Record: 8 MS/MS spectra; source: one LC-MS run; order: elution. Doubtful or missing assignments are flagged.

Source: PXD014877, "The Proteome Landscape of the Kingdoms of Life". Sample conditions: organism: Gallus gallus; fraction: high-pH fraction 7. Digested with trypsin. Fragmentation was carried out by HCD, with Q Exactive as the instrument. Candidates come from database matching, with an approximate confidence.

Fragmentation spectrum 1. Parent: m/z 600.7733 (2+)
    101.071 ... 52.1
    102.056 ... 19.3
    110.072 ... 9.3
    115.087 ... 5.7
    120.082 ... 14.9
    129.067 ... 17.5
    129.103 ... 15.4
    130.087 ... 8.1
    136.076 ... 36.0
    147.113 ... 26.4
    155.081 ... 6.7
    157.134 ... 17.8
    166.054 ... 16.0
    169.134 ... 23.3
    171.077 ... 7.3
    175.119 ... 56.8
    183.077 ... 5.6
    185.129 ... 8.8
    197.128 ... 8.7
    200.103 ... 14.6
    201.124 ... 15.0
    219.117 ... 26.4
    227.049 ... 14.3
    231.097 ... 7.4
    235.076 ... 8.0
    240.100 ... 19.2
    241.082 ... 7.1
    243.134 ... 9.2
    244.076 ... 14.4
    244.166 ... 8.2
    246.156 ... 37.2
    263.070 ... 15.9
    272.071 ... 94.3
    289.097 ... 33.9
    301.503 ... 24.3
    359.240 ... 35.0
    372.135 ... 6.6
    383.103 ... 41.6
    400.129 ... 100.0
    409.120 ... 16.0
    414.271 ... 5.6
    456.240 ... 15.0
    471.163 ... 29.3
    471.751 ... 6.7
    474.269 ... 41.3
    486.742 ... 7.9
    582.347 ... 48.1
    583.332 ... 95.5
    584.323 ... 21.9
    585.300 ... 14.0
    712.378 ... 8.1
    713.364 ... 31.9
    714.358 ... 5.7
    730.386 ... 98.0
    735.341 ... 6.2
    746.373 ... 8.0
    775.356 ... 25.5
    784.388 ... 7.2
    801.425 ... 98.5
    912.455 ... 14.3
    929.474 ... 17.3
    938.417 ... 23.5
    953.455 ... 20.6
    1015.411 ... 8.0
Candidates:
* C[+57.0215]Q[-17.0265]QAQQDLAR - 40%
* C[+57.0215]QQ[-17.0265]AQQDLAR - 35%
These differ only in where the modification sits.
Peaks accounted for, taking the likeliest candidate: y1 (175.119), y2 (246.156), y3 (359.240), y4 (474.269), y6 (730.386), y7 (801.425), y8 (929.474), b2 (272.071), b3 (400.129), b4 (471.163), y5-NH3 (585.300), y6-H2O (712.378), y6-NH3 (713.364), y7-NH3 (784.388), y8-NH3 (912.455), y8-H2O++ (456.240), b3-NH3 (383.103), a2 (244.076), a3 (372.135), int LA-CO (157.134), int LA (185.129), int QA (200.103), int Q[-17.0265]Q (240.100), imm. Q (101.071)

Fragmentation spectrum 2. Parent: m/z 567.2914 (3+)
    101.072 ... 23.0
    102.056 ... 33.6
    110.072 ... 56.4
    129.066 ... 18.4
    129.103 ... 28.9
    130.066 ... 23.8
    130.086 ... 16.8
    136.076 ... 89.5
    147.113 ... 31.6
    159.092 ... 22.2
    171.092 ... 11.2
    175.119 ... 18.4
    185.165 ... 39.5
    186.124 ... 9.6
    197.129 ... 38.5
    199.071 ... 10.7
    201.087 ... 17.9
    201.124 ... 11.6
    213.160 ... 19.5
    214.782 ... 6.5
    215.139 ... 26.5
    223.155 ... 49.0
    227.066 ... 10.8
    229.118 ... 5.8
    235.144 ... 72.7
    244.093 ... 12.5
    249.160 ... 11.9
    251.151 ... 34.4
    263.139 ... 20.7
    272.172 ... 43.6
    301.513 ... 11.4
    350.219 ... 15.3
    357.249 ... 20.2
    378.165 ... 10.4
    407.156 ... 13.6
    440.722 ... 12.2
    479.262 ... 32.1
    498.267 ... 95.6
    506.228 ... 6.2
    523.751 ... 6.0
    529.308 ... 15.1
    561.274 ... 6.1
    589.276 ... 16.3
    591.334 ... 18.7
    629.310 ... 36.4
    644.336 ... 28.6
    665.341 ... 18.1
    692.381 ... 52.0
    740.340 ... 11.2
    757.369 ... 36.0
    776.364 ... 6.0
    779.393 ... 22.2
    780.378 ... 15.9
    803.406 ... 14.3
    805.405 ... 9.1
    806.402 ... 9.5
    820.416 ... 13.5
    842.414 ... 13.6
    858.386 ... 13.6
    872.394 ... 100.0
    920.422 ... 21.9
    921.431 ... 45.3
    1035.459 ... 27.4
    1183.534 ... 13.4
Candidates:
* HIVEWNTQTC[+57.0215]K[+57.0215]VK - 75%
Peaks accounted for: y1 (147.113), y4 (591.334), y5 (692.381), b2 (251.151), b3 (350.219), b4 (479.262), b5 (665.341), b6 (779.393), b7++ (440.722), y1-H2O (129.103), y1-NH3 (130.086), y6-NH3 (803.406), a2 (223.155), imm. Q (101.072), imm. E (102.056), imm. H (110.072), imm. W (159.092)

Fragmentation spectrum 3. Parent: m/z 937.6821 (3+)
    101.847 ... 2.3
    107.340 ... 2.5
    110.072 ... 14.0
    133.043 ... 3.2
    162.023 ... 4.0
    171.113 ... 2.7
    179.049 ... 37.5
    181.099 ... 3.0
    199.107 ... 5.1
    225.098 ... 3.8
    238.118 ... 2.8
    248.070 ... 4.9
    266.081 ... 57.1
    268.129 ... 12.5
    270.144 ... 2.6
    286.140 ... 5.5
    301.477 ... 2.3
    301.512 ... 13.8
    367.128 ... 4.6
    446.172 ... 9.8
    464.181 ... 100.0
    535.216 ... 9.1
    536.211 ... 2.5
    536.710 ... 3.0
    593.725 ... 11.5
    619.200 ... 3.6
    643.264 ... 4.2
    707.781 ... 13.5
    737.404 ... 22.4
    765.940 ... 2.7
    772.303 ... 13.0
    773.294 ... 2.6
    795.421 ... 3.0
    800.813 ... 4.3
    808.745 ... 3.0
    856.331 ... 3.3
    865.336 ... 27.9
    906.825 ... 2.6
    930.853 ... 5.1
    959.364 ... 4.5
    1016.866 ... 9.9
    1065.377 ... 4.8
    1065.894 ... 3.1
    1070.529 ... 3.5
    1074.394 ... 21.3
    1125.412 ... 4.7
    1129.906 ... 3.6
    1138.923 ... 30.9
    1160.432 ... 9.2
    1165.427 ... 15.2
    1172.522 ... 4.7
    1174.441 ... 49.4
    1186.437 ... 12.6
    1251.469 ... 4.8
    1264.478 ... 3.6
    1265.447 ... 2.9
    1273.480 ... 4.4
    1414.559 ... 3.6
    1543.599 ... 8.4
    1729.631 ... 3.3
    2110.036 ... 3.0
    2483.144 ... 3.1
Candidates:
* HSEERDEGMDVEEGEMGDDEAPTSC[+57.0215] - 99%
Chemical formula: C107H163N31O52S3
Peaks accounted for: y1 (179.049), y2 (266.081), y3 (367.128), y4 (464.181), y5 (535.216), b2 (225.098), b9++ (536.211), b10 (1186.437), b10++ (593.725), b11++ (643.264), b12 (1414.559), b12++ (707.781), b13 (1543.599), b13++ (772.303), b14++ (800.813), b15++ (865.336), b16++ (930.853), b17++ (959.364), b19++ (1074.394), b20++ (1138.923), b21++ (1174.441), b23++ (1273.480), y2-H2O (248.070), y4-H2O (446.172), b15-H2O++ (856.331), b19-H2O++ (1065.377), b20-H2O++ (1129.906), b21-H2O++ (1165.427), b23-H2O++ (1264.478), int PT-CO (171.113), int PT-H2O (181.099), int PT (199.107), int PTS-H2O (268.129), int APT (270.144), int PTS (286.140), imm. H (110.072), imm. C(cam) (133.043), b9++ M+1 (536.710)

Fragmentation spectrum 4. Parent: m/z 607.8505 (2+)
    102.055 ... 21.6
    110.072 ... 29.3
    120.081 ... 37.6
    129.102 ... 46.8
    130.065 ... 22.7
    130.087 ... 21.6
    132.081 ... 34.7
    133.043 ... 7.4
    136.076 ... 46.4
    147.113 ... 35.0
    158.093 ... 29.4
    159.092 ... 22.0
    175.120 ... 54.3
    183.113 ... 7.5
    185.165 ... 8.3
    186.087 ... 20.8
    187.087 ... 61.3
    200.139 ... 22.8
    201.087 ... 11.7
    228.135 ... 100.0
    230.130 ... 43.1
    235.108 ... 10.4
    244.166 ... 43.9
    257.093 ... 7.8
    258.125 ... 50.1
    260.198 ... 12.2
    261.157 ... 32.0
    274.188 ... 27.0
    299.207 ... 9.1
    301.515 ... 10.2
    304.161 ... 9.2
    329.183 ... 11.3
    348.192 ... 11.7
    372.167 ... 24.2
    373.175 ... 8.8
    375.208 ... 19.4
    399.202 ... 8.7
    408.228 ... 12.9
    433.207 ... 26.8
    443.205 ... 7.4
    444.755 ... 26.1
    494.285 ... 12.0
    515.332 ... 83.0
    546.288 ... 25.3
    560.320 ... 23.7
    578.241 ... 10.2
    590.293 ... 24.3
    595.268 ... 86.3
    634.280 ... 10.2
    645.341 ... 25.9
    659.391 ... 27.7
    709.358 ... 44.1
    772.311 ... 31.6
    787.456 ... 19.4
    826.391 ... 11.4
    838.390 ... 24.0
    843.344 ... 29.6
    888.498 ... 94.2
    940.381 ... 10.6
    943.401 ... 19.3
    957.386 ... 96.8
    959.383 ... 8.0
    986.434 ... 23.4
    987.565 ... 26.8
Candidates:
* GGIVTQVK[+57.0215]MPK - 75%
Peaks accounted for: y1 (147.113), y2 (244.166), y3 (375.208), y4 (560.320), y5 (659.391), y6 (787.456), y7 (888.498), y7++ (444.755), y8 (987.565), y8++ (494.285), b3 (228.135), y1-H2O (129.102), y1-NH3 (130.087), a3 (200.139), int VTQ (329.183)

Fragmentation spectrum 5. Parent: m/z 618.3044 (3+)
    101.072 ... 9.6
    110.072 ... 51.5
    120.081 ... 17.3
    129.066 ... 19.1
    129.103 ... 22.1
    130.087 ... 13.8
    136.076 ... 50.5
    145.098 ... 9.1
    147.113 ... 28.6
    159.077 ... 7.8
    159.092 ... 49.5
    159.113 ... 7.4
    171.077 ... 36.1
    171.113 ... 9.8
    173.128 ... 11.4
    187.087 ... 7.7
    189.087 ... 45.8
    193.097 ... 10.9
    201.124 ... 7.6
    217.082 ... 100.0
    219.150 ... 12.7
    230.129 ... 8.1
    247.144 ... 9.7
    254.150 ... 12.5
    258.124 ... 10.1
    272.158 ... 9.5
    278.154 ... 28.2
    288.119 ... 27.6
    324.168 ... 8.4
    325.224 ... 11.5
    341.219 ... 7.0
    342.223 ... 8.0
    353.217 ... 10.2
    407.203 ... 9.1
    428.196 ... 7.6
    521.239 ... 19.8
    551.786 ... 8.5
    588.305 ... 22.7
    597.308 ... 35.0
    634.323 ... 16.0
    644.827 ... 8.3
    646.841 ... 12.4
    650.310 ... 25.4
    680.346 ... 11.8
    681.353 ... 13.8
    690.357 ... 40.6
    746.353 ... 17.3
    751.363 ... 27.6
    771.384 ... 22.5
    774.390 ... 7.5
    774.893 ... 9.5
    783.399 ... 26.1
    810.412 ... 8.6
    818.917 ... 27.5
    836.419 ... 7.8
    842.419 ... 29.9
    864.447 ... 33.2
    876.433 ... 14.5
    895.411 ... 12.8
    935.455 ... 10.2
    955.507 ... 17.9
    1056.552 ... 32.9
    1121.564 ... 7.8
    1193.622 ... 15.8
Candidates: unassigned

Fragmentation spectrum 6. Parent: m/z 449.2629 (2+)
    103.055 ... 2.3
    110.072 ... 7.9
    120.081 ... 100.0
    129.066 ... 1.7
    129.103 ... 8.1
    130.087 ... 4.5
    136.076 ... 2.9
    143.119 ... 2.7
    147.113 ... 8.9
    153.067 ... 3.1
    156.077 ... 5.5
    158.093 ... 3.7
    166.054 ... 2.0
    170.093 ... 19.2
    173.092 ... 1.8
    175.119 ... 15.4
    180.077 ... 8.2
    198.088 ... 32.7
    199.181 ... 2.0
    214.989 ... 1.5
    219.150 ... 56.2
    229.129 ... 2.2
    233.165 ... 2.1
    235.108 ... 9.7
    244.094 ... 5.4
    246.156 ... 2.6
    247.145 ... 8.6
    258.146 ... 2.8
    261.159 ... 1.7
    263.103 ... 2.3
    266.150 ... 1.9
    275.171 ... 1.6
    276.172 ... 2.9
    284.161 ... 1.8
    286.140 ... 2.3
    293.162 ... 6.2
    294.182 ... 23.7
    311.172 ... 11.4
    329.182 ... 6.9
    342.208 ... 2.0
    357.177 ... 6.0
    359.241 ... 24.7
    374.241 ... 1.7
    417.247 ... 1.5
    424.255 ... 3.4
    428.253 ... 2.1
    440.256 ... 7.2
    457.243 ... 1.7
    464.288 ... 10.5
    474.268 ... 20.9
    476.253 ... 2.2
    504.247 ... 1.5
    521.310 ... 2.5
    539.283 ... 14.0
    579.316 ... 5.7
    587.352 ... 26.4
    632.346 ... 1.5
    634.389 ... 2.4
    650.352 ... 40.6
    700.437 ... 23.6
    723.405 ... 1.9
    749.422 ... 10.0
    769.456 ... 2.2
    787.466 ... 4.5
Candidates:
* QS[-18.0106]ILDLAR - 90%
Chemical formula: C39H68N12O12
Peaks accounted for: y1 (175.119), y2 (246.156), y3 (359.241), y4 (474.268), y5 (587.352), y5++ (294.182), y6 (700.437), y7 (769.456), b2 (198.088), b3 (311.172), b4 (424.255), b5 (539.283), b7 (723.405), y1-NH3 (158.093), y2-NH3 (229.129), y4-NH3 (457.243), b2-H2O (180.077), b3-H2O (293.162), a2 (170.093), precursor-H2O++ (440.256)

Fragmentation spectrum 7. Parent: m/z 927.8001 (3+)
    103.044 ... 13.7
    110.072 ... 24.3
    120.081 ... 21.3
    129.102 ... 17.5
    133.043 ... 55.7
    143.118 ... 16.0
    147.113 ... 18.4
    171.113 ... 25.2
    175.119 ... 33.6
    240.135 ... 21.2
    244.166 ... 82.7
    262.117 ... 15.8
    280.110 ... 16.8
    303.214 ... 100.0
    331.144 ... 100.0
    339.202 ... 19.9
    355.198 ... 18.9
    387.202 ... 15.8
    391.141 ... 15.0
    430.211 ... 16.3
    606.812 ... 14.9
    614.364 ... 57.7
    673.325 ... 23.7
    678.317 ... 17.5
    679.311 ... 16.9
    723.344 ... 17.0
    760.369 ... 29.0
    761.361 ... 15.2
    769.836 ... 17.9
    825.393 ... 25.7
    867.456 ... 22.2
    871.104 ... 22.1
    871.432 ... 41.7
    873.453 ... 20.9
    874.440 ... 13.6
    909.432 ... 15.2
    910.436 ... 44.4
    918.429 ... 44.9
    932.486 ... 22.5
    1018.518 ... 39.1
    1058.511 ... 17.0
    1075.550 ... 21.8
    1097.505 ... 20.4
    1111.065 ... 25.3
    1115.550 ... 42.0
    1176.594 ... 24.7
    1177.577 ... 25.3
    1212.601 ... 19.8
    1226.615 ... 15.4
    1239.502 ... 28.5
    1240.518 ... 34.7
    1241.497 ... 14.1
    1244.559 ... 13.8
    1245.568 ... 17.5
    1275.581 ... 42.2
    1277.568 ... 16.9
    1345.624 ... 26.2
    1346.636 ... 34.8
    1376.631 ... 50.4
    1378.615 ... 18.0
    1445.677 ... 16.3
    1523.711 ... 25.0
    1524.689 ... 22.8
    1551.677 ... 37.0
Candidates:
* AVC[+57.0215]VMK[+57.0215]GDGPVEGVIHFQQQGSGPVK - 35%
Peaks accounted for: y1 (147.113), y10 (1075.550), y11 (1212.601), y11++ (606.812), y18++ (932.486), y20++ (1018.518), y21++ (1111.065), y22++ (1176.594), b2 (171.113), b3 (331.144), b4 (430.211), b8 (918.429), b13++ (679.311), y1-H2O (129.102), y10-NH3 (1058.511), a2 (143.118), imm. H (110.072), imm. F (120.081), imm. C(cam) (133.043)

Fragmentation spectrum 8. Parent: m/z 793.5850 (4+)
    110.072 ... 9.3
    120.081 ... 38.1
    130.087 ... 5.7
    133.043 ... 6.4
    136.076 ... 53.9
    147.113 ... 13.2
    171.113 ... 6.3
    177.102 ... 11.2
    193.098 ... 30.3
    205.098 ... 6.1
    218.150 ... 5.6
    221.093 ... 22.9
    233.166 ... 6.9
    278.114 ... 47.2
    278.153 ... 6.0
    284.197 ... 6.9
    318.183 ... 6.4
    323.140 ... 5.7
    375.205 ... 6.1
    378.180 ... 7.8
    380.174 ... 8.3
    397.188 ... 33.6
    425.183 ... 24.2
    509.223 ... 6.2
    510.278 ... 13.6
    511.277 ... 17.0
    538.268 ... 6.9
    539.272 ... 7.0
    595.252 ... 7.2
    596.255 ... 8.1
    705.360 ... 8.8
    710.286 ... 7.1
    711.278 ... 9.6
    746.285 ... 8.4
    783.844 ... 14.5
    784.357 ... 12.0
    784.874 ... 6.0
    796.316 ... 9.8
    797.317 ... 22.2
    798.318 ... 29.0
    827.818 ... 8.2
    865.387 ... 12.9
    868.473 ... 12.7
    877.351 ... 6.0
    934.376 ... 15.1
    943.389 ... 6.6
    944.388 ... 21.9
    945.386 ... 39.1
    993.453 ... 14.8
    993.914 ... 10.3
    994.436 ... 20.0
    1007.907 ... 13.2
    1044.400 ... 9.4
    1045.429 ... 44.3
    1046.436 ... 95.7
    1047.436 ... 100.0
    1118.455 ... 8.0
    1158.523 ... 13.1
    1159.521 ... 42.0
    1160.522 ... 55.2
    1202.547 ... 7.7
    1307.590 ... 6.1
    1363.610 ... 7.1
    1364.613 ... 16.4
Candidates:
* SC[+57.0215]YHYYTSEYHYVGGFYGAC[+57.0215]NEALMK via the M+1 peak - 90%
Chemical formula: C143H192N34O43S3
Peaks accounted for: y1 (147.113), y2 (278.153), y6 (705.360), y7 (865.387), y9 (993.453), b11++ (746.285), b12++ (827.818), b13++ (877.351), b15++ (934.376), b16++ (1007.907), y1-NH3 (130.087), int GGFY (425.183), imm. H (110.072), imm. F (120.081), imm. C(cam) (133.043), imm. Y (136.076)